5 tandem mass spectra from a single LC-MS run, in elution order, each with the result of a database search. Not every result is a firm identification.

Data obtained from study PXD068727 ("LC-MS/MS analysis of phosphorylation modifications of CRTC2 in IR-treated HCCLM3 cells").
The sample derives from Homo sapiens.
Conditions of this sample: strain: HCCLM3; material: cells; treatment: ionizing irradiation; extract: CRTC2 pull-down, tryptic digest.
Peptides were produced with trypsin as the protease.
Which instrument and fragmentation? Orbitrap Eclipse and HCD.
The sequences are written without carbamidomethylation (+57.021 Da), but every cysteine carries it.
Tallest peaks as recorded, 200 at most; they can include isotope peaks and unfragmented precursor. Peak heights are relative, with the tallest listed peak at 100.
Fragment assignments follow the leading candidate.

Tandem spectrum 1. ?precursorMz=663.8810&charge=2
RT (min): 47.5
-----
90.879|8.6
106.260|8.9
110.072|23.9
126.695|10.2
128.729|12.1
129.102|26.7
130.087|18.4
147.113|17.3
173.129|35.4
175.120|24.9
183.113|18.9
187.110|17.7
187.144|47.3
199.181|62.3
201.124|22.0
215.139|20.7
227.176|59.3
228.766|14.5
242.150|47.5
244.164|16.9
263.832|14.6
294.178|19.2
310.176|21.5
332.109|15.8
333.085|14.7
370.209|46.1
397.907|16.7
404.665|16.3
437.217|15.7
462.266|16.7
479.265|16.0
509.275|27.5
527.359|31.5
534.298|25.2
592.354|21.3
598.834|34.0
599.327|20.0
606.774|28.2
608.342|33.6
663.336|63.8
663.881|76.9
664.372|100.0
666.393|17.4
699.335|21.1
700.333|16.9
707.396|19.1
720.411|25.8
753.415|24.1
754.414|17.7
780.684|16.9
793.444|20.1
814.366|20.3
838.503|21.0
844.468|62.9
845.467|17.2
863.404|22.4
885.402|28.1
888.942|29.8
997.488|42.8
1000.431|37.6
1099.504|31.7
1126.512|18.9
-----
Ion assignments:
y1 +K	147.113
y2 +F	294.178
y4 +SQ	509.275
y5 +V	608.342
y7 +HV	844.468
b2 +IQ	242.150
b3 +Q	370.209
y1-H2O	129.102
y1-NH3	130.087
y9-H2O++	534.298
y10-NH3++	598.834
parent++	663.881
imm H	110.072
y7 isotope	845.467
Potential peptides:
1. IQQIHVVSQFK, confident
Share of listed intensity explained: 28%
Precursor neutral mass: 1325.747 Da

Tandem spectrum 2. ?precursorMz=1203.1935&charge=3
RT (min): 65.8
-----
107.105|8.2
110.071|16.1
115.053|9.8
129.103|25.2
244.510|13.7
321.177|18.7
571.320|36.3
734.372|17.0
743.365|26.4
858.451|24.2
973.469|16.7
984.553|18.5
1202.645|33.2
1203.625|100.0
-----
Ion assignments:
y3 +SSK	321.177
y5 +HL	571.320
y7 +WT	858.451
y8 +D	973.469
b9	984.553
b13++	734.372
y1-H2O	129.103
imm H	110.071
Potential peptides:
1. KIALESEGRPEEQMESDNCSGGDDDWTHLSSK, tentative
Precursor neutral mass: 3606.559 Da

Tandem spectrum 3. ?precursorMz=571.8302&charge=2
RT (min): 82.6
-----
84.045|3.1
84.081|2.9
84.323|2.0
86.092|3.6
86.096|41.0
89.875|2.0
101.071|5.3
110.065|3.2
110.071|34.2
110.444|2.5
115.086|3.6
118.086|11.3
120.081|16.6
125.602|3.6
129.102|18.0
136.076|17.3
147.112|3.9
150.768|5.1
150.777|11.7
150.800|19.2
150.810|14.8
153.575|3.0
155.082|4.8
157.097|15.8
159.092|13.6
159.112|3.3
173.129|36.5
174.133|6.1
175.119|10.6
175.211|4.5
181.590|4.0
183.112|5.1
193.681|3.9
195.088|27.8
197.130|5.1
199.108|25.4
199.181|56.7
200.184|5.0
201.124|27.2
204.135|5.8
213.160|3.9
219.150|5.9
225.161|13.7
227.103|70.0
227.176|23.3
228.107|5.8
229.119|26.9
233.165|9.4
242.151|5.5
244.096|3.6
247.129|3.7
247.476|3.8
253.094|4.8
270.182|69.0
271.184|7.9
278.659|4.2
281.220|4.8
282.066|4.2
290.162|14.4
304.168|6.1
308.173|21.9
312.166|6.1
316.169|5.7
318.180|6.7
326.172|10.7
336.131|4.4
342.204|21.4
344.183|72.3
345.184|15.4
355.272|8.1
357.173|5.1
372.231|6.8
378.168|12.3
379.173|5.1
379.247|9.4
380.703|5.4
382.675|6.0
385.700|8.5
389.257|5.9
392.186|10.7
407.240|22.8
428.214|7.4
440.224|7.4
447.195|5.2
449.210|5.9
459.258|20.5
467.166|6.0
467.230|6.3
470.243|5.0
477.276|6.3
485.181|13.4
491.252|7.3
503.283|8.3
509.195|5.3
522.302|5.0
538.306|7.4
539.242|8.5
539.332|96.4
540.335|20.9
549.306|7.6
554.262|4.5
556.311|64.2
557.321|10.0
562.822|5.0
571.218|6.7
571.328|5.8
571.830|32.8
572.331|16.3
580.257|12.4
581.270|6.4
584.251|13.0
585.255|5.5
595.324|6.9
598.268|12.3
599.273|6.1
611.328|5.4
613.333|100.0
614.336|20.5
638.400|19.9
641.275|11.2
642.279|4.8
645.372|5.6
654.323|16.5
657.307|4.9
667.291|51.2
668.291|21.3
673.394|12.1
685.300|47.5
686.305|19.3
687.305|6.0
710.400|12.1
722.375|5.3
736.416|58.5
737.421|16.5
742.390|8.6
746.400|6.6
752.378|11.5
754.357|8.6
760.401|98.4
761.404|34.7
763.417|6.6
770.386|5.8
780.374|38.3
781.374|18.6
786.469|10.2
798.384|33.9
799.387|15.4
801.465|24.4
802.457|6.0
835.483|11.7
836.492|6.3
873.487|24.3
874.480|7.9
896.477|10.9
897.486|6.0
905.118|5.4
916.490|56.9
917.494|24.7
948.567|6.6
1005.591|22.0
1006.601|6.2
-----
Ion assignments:
y1 +K	147.112
y2 +G	204.135
y5 +PGT	459.258
y6 +P	556.311
y6++	278.659
y7 +G	613.333
y8 +F	760.401
y8++	380.703
y9 +L	873.487
b2 +GV	157.097
b3 +L	270.182
y7-H2O	595.324
y8-H2O	742.390
a2	129.102
parent++	571.830
internal-LFG	318.180
imm K-NH3	84.081
imm L/I	86.096
imm F	120.081
b3 isotope	271.184
parent++ isotope	572.331
y7 isotope	614.336
y8 isotope	761.404
Potential peptides:
1. GVLLFGPPGTGK, fairly confident
Share of listed intensity explained: 25%
Precursor neutral mass: 1141.646 Da
Further peaks fit a co-eluting peptide: SLMDHTIPEV, charge 2, m/z 571.28; its peaks: y1 118.086, b2 201.124, y2 247.129, y3 344.183, b4 447.195, b5 584.251, b6 685.300, b7 798.384

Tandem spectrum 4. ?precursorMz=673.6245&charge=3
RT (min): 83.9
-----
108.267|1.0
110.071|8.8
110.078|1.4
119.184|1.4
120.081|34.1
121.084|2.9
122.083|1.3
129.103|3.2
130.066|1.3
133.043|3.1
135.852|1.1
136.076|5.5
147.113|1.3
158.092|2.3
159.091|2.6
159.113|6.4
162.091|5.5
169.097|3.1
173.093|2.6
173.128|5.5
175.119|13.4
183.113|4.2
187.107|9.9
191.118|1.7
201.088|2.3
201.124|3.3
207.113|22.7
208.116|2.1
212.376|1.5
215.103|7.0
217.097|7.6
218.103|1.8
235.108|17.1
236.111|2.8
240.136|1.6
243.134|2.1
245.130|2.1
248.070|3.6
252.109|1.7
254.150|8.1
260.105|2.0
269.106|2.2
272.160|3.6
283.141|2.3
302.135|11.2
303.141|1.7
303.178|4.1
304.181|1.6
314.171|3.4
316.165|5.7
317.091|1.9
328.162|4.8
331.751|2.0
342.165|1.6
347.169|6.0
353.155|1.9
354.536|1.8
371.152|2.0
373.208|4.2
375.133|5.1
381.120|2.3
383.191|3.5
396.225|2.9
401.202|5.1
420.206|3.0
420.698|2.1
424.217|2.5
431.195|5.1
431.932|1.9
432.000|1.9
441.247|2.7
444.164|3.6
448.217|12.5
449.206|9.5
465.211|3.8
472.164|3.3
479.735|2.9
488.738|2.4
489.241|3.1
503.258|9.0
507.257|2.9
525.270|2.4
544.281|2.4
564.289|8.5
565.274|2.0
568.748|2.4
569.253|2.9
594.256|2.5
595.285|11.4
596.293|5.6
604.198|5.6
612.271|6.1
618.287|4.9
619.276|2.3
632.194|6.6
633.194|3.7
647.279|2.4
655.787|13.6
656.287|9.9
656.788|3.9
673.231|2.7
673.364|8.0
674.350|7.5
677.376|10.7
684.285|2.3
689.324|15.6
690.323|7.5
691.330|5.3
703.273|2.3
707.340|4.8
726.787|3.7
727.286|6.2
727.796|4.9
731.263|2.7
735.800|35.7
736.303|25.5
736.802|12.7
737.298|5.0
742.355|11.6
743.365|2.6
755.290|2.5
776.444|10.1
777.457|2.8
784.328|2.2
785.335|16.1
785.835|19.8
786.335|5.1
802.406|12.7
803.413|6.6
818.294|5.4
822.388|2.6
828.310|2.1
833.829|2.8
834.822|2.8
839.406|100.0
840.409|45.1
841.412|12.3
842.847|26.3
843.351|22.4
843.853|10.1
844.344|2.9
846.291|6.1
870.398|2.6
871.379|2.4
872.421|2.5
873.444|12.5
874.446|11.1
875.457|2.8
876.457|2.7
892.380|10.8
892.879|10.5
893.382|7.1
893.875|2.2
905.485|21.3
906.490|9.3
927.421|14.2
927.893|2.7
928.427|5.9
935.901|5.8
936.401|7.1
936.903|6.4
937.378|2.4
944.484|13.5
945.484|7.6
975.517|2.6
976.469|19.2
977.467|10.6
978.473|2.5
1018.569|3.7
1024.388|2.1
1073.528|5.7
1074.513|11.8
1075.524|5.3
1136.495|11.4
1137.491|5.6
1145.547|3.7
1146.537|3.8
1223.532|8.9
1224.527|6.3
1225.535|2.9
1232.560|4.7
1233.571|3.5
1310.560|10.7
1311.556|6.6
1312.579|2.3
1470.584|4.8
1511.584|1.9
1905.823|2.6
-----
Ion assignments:
y1 +K	147.113
y12	1136.495
y12++	568.748
y13 +S	1223.532
y13++	612.271
b3 +KMS	347.169
b16	1470.584
b16++	735.800
y1-H2O	129.103
y8-NH3++	431.195
y20-NH3++	937.378
b16-H2O++	726.787
b16-NH3++	727.286
y12++ isotope	569.253
b16++ isotope	736.303
b16++ 2nd isotope	736.802
b16++ 3rd isotope	737.298
y12 isotope	1137.491
y13 isotope	1224.527
y13 2nd isotope	1225.535
Potential peptides:
1. KMSGGSTM(ox)SSGGGNTNNSNSK, tentative
2. KM(ox)SGGSTMSSGGGNTNNSNSK, doubtful
Localization is not certain.
Precursor neutral mass: 2017.852 Da
Further peaks fit a co-eluting peptide: ASLEAAIADAEQR, charge 2, m/z 672.84; its peaks: y1 175.119, b3 272.160, y2 303.178, b4 401.202, y4 503.258, y5 618.287, y6 689.324, y7 802.406, y8 873.444, y9 944.484, y10 1073.528

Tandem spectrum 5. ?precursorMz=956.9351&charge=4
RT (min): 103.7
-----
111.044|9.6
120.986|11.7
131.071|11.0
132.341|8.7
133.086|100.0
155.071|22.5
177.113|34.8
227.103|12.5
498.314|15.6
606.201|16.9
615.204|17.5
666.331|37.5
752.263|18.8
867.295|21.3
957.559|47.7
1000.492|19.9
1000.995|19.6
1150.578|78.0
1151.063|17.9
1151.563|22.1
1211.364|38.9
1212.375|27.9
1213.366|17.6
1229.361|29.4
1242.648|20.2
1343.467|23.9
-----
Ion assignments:
y5	666.331
y9	1150.578
y16++	1000.492
b5	752.263
b6 +D	867.295
b9 +CDS	1229.361
b9++	615.204
b9-H2O	1211.364
b9-H2O++	606.201
y16++ isotope	1000.995
b9-H2O isotope	1212.375
Potential peptides:
1. HFCCFDCDSILAGEIYVMVNDKPVCKPCYVK, tentative
Precursor neutral mass: 3823.711 Da